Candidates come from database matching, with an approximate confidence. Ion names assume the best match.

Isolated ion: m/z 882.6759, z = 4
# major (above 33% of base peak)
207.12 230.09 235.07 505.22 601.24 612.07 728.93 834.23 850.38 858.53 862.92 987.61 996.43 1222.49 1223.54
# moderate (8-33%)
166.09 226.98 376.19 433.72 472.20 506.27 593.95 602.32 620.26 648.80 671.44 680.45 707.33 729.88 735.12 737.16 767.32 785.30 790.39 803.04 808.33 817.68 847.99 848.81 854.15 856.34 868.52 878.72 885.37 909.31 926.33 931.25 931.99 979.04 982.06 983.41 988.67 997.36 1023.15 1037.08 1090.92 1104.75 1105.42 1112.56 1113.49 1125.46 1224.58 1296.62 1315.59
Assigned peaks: y(1) +K(+229.16) at 376.19, y(2) +E at 505.22, y(3) +D at 620.26, y(4) +S at 707.33, y(5) +T at 808.33, y(6) +T at 909.31, y(7) +S at 996.43, y(8) +E at 1125.46, y(9) +P at 1222.49, y(10) 2+ +H at 680.45, y(11) 2+ +P at 728.93, y(13) 2+ +PL at 834.23, b(2) +(+229.16)-IE at 472.20, b(3) +E at 601.24, b(5) +PS at 785.30, b(7) +VV at 983.41, b(8) +E at 1112.56, b(13) 2+ at 847.99, y(14)-H3PO4 2+ at 868.52, b(5)-H2O at 767.32, b(10)-H2O at 1296.62, b(16)-H3PO4 2+ at 987.61, b(18)-H3PO4 2+ at 1104.75, b(12) 2+ or y(5)-H2O at 790.39, b(14) 2+ or b(15)-H3PO4 2+ at 931.25, parent-H3PO4 4+ at 858.53, y(2) iso1 at 506.27, b(3) iso1 at 602.32, y(7) iso1 at 997.36, y(9) iso1 at 1223.54
Match: (+229.16)-IEEPSVVETTHQDS(+79.97)PLPHPESTTSDEK(+229.16)
Certainty: probable, 95%
Other candidates: none close
Mods: a TMT 6/10/11-plex tag on the N-terminus, phosphorylation on S14 and a TMT 6/10/11-plex tag on K27; Precursor error: -0.4 ppm; Matched intensity: 55%; Bonds covered: 18 of 26; Protein: Cyclic AMP-dependent transcription factor ATF-2 (ATF2, P15336); Position in protein: 123-149; Taxon: Homo sapiens; Observed mass: 3526.674 Da; Order not shown by the fragments: I1-E2, P4-S5, T9-D13, P15-L16

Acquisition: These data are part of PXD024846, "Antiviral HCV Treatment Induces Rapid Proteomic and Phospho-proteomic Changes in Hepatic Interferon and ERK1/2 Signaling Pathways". Sample origin: Homo sapiens. Note that the instrument was Orbitrap Fusion. MS2 resolution: low (0.5 m/z tolerance).